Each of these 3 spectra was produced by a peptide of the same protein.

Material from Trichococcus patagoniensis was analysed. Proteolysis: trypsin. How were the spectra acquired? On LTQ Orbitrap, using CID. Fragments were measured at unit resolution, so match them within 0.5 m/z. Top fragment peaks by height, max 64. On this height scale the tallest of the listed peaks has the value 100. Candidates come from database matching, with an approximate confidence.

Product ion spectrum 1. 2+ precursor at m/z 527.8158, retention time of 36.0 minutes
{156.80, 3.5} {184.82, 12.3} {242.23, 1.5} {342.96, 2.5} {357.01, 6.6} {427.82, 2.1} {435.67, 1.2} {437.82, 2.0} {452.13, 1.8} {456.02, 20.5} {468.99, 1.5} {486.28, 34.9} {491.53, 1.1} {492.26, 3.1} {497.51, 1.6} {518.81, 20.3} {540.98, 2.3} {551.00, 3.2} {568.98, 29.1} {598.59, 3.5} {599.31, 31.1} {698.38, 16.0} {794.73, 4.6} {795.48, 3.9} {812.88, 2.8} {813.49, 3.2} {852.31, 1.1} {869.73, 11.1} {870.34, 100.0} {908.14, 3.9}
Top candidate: AIGDVLPELK - 0.99
Labelled peaks: y_8 at 870.34; y_4 at 486.28; y_5 at 599.31; b_6 at 568.98; b_5 at 456.02; parent-H2O++ at 518.81; y_6 at 698.38; b_2 at 184.82; b_4 at 357.01; b_9 at 908.14; a_2 at 156.80; b_6-H2O at 551.00; y_7 at 813.49; y_9++ at 492.26; y_8-H2O at 852.31

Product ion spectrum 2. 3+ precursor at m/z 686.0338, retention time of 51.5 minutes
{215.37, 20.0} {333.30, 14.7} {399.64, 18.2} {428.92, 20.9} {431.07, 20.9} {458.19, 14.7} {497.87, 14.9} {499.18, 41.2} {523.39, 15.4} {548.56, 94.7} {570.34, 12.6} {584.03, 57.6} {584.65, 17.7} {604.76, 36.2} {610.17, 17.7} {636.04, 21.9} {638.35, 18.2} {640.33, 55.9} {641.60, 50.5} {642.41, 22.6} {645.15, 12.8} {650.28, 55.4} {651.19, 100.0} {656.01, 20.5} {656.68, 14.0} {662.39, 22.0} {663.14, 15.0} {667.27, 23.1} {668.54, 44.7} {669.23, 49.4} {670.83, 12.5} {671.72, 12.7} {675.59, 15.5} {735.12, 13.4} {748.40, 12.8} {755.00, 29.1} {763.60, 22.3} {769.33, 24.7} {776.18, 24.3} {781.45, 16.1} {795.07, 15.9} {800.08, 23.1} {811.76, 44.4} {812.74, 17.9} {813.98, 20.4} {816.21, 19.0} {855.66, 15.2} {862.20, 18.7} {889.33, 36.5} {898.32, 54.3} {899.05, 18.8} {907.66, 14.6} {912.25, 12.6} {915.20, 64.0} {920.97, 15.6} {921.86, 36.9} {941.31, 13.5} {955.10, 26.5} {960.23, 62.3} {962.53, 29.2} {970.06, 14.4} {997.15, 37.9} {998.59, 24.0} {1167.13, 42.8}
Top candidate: IQEVEGIEVVAINDLTDAK - 0.99
Labelled peaks: b_10++ at 548.56; y_9 at 960.23; b_11++ at 584.03; b_8 at 898.32; b_15++ at 811.76; b_9++ at 499.18; y_8 at 889.33; b_7 at 769.33; y_7 at 776.18; y_6 at 662.39; b_6 at 656.01; b_16++ at 862.20; y_6-NH3 at 645.15

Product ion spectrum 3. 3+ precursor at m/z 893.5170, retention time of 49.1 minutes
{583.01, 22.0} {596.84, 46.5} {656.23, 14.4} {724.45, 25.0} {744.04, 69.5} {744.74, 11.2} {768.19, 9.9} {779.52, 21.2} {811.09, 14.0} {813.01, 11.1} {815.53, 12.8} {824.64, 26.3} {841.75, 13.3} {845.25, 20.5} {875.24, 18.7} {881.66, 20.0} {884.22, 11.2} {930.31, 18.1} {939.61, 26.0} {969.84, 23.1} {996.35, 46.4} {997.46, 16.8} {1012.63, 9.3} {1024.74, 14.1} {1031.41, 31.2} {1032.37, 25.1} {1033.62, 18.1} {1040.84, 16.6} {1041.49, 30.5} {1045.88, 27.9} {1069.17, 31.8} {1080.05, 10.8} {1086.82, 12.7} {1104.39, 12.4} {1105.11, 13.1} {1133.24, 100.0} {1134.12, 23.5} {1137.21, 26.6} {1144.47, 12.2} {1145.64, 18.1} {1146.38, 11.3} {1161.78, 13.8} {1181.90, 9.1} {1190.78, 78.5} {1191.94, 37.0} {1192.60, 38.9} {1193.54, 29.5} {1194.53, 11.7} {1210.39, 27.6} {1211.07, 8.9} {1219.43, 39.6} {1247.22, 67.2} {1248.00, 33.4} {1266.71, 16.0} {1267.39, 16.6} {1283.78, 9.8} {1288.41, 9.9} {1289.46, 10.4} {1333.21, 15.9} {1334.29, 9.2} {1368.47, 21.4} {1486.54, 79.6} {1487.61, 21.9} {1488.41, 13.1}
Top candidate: GKLDGAAQRVPVPTGSLTELVTVLEK - 0.99
Labelled peaks: y_22++ at 1133.24; y_14 at 1486.54; y_23++ at 1190.78; y_14++ at 744.04; y_24++ at 1247.22; b_12++ at 596.84; b_10 or b_20++ at 996.35; b_12 at 1192.60; y_20++ at 1069.17; y_9 at 1031.41; b_12 iso1 at 1193.54; b_21++ at 1045.88; b_17++ at 824.64; b_19++ at 939.61; y_9 iso1 at 1032.37; b_15++ at 724.45; y_18++ at 969.84; y_14 iso1 at 1487.61; b_18++ at 875.24; y_19++ at 1033.62; b_23++ at 1145.64; y_8 at 930.31; b_25++ at 1266.71; y_16++ at 841.75; b_17-H2O++ at 815.53; y_21++ at 1104.39; y_10 at 1144.47; b_13 at 1289.46; b_16++ at 768.19; y_12 at 1288.41

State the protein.
Glyceraldehyde-3-phosphate dehydrogenase (C8U37_105161, A0A2T5IN64).

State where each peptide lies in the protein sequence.
IQEVEGIEVVAINDLTDAK (21-39), AIGDVLPELK (216-225), GKLDGAAQRVPVPTGSLTELVTVLEK (226-251).

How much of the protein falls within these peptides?
Out of 333 residues, 55; that is 17%.